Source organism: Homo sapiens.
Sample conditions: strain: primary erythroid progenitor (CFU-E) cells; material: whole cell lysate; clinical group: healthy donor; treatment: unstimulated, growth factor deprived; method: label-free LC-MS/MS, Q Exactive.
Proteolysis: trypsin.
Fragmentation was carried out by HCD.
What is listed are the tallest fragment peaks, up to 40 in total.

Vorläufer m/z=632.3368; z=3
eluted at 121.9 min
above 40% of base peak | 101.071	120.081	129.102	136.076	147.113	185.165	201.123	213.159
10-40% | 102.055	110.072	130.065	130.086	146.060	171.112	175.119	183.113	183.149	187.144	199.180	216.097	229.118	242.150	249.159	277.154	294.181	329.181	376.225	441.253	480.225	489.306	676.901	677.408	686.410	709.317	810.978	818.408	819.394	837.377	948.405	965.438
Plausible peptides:
  VLYLLSQLQQSQM[Oxidation]AEK (90%)
PTMs: oxidation on M13 | Monoisotopic mass: 1893.9870 Da | Error: +0.8 ppm | Explained intensity: 52% | Bonds covered: 7 of 15 | Protein match: Chromosome-associated kinesin KIF4A (KIF4A, O95239)
Explained peaks:
- Q immonium, 101.071
- E immonium, 102.055
- y1-H2O+, 129.102
- y1-NH3+, 130.086
- Y immonium, 136.076
- y1+, 147.113
- a2+, 185.165
- b2+, 213.159
- y3-H2O+, 329.181
- b3+, 376.225
- b4+, 489.306
- y6+, 709.317
- y7+, 837.377
- y8-NH3+, 948.405
- y8+, 965.438